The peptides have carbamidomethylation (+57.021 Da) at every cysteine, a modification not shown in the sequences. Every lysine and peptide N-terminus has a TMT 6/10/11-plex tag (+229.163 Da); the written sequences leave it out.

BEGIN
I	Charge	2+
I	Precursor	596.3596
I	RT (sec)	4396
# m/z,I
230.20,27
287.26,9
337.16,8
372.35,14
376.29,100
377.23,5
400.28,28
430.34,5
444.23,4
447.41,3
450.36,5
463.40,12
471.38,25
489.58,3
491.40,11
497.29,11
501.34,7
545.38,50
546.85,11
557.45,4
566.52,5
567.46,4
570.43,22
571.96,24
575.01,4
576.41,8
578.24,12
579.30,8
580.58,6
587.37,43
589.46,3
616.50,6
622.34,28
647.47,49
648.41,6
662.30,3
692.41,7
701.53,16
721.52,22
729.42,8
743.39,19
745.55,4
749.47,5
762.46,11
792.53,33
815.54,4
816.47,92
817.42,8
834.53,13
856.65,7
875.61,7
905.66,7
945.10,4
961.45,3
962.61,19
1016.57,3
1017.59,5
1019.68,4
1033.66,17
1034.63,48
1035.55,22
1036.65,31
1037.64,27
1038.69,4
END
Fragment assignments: 376.29 (y1 +K) | 491.40 (y2 +D) | 622.34 (y3 +M) | 721.52 (y4 +V) | 792.53 (y5 +A) | 905.66 (y6 +L) | 287.26 (b1 +G) | 400.28 (b2 +L) | 471.38 (b3 +A) | 570.43 (b4 +V) | 701.53 (b5 +M) | 816.47 (b6 +D) | 372.35 (a2) | 587.37 (p-H2O++) | 377.23 (y1 isotope) | 817.42 (b6 isotope)
Match: GLAVMDK
Assignment confidence: 0.90
Next best: GIAVMDK (prob. 0.10)
Mass alone cannot separate the I and L versions.
Modified residues: only the fixed ones
Matched intensity: 45%
Bonds covered: 6 of 6

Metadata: The sample derives from Homo sapiens. Enzyme: trypsin. MS/MS on Orbitrap Fusion Lumos, fragmentation by CID. Fragments were measured at unit resolution, so match them within 0.5 m/z.